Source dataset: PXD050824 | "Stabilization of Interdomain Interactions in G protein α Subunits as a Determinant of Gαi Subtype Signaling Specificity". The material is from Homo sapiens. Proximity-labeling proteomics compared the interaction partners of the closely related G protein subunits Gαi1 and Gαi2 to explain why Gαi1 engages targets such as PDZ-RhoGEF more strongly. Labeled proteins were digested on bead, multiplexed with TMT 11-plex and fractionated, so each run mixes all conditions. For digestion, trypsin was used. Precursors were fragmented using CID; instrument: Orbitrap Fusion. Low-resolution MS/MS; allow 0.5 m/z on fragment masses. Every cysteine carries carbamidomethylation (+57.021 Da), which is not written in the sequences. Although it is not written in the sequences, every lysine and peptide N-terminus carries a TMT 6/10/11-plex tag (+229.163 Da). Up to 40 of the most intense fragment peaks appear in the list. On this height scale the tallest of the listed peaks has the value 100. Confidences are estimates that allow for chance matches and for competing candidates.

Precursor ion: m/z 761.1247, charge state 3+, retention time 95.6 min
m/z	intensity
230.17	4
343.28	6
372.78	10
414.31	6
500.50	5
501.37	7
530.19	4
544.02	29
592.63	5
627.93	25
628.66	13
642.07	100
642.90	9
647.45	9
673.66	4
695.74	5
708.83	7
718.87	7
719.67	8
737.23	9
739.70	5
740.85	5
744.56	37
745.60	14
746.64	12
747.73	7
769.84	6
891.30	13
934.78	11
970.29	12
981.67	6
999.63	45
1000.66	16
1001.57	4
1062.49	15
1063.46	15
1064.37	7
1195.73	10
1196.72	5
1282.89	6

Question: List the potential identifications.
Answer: LASPMKPVPGTPPSSK
Chance of being right: 99%
Could also be: n/a

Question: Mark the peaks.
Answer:
m/z 343.28: b1
m/z 372.78: y5^2+
m/z 414.31: b2
m/z 500.50: y8^2+
m/z 501.37: b3
m/z 544.02: b6^2+
m/z 592.63: b7^2+
m/z 642.07: b8^2+
m/z 647.45: y4
m/z 718.87: b10^2+
m/z 744.56: y5
m/z 745.60: y5 M+1
m/z 891.30: y13^2+
m/z 934.78: y14^2+
m/z 970.29: y15^2+
m/z 981.67: y8-H2O
m/z 999.63: y8
m/z 1000.66: y8 M+1
m/z 1195.73: y10
m/z 1196.72: y10 M+1
m/z 1282.89: b8

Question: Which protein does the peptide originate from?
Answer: Mediator of RNA polymerase II transcription subunit 1 (MED1, Q15648), residues 1205 to 1220.

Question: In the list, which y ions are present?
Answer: y4, y5, y8, y10, y13, y14 and y15.

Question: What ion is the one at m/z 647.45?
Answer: What appears at m/z 647.45 is y4, namely the last 4 residues (PSSK), charge 1+.

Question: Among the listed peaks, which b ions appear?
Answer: b1, b2, b3, b6, b7, b8 and b10.